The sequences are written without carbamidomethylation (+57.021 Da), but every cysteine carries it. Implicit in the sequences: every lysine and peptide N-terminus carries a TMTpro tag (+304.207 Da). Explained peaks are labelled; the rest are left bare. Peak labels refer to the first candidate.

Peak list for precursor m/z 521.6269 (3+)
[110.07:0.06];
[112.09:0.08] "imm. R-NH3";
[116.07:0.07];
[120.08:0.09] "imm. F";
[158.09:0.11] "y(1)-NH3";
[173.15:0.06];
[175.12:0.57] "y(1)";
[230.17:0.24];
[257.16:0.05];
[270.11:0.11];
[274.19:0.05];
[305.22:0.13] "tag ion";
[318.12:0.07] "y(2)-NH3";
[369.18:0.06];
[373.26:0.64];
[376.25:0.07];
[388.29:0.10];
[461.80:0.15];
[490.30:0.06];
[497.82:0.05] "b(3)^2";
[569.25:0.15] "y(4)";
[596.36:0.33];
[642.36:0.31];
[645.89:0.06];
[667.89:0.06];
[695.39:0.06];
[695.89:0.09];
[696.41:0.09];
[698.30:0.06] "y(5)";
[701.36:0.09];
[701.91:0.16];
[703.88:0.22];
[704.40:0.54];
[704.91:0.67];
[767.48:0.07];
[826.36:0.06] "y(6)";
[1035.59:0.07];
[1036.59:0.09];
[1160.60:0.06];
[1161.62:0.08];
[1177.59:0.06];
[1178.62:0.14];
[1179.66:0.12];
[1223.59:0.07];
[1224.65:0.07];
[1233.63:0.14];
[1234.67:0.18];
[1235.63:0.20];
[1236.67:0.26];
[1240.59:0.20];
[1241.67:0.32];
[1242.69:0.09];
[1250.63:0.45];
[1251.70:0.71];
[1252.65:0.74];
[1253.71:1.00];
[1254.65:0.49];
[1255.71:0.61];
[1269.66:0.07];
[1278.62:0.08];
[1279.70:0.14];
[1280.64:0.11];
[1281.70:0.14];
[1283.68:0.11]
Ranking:
  KQESFCR [high]
Mods: only the fixed ones
Molecular formula: C55[13C]14H113N15[15N]4O19S
Intensity explained: 11%
Cleavages seen: 4 of 6
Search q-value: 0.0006

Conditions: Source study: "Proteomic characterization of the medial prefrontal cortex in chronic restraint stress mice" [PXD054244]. The sample analysed here came from Mus musculus. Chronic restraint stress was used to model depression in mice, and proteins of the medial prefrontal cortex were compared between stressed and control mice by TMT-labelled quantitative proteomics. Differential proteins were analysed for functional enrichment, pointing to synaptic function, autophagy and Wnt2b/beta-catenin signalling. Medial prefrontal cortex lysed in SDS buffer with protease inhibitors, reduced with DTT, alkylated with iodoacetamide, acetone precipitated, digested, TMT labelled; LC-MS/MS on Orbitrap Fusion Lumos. Recorded for this sample: material: medial prefrontal cortex. Protein cleavage by trypsin. Source instrument: Orbitrap Fusion Lumos.